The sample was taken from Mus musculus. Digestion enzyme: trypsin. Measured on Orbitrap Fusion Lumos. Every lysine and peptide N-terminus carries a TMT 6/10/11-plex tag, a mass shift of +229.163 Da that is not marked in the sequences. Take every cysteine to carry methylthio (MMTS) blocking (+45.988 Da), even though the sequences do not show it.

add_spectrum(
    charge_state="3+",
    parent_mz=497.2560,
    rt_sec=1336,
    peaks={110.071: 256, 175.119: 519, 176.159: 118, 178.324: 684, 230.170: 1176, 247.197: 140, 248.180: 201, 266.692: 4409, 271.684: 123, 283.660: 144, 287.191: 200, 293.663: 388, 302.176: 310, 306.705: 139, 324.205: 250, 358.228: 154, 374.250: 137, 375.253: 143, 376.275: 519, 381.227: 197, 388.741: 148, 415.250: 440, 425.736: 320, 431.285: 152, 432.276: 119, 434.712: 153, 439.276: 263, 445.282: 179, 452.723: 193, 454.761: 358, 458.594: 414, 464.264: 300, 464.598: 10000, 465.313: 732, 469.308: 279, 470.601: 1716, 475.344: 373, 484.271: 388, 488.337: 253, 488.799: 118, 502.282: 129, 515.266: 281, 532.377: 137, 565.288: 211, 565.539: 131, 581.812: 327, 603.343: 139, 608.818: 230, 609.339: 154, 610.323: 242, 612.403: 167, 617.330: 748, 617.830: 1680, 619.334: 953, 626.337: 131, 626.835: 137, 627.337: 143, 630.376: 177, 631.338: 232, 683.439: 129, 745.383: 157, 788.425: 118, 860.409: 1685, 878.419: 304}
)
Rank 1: GQS[Phospho]FNDKR
Confidence in the match: secure, 99%
PTMs: phosphorylation on S3; Formula: C55[13C]8H103N16[15N]2O21P; Calculated monoisotopic mass: 1488.7492 Da; Precursor error: -2.0 ppm; Cleavages seen: 7 of 7; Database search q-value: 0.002; From protein: Isoform 3 of Disks large homolog 1 (Dlg1, Q811D0-3); Location: 669-676; Species: Mus musculus; Precursor neutral mass: 1488.746 Da
Marked peaks:
175.119,y1
532.377,y2
266.692,y2++
324.205,y3++
381.227,y4++
454.761,y5++
287.191,b1
415.250,b2
630.376,y3-NH3
484.271,b3-H3PO4
631.338,b4-H3PO4
745.383,b5-H3PO4
860.409,b6-H3PO4
609.339,b7-H3PO4++
464.598,prec-H3PO4+++
230.170,cleaved tag